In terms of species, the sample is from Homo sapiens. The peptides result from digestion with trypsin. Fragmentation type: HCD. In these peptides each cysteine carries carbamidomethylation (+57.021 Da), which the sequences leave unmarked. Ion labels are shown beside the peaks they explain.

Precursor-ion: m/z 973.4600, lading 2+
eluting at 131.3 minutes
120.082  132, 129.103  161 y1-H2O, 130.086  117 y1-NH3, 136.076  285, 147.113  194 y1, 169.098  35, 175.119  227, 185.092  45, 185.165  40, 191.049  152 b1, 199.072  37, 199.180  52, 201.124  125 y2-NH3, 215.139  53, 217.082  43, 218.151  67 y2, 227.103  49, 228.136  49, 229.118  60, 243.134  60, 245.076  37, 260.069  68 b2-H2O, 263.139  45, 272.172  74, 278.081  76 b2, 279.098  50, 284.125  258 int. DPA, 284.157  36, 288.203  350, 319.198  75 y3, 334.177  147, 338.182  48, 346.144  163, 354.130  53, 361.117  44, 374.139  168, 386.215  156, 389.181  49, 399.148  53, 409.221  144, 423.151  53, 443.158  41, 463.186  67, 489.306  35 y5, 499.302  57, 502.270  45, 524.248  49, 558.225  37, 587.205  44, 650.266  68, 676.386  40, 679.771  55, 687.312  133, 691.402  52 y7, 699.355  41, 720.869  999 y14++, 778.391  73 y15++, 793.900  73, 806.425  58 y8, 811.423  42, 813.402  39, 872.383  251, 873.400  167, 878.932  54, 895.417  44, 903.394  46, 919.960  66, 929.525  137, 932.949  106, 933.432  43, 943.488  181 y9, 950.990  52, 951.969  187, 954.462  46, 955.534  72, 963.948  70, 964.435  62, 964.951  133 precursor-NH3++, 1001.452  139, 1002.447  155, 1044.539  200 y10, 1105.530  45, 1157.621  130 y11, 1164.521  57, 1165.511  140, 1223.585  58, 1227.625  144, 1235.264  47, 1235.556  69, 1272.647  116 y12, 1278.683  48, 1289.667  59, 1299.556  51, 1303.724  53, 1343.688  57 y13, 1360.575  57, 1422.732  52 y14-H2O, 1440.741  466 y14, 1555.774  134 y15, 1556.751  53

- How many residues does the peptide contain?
  Residues: 18.

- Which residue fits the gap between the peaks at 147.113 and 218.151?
  The gap equals 71.038 and corresponds to alanine (A), which has a residue mass of 71.037.

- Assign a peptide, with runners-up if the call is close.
  1) (carb)-M(ox)SLDPADLTHDTTGLTAK: 0.99

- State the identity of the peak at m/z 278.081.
  The peak at m/z 278.081 belongs to b2, i.e. the first 2 residues (MS), charge 1+.

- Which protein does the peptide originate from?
  Neudesin (NENF, Q9UMX5), residues 103 to 120.

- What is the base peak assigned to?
  m/z 720.869 is labelled y14++, which refers to the last 14 residues (PADLTHDTTGLTAK), charge 2+.

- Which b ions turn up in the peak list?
  b1 and b2.